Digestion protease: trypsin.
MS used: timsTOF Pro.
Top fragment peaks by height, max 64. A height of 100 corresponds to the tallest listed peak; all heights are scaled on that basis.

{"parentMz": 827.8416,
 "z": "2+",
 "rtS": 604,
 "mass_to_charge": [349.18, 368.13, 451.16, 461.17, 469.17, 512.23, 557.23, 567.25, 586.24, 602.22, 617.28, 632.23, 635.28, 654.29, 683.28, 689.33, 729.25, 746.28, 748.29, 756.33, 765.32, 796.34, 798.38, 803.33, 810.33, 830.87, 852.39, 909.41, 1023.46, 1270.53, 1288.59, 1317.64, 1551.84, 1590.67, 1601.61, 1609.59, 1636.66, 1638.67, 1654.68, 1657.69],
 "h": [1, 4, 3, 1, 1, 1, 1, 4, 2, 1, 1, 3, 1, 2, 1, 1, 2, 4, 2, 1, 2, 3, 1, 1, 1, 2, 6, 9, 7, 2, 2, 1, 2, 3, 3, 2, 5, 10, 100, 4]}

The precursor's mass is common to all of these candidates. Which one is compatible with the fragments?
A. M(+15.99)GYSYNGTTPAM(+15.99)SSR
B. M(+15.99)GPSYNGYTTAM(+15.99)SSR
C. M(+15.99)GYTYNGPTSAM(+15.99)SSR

C - M(+15.99)GYTYNGPTSAM(+15.99)SSR.

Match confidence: secure, 99%
Annotated peaks:
y3 349.18
b3 368.13
b4-H2O 451.16
b4 469.17
y10^2+ 512.23
y5 567.25
b5 632.23
y12-H2O^2+ 635.28
y6 654.29
b6-NH3 729.25
b6 746.28
y8 852.39
y9 909.41
y10 1023.46
y12-NH3 1270.53
p 1654.68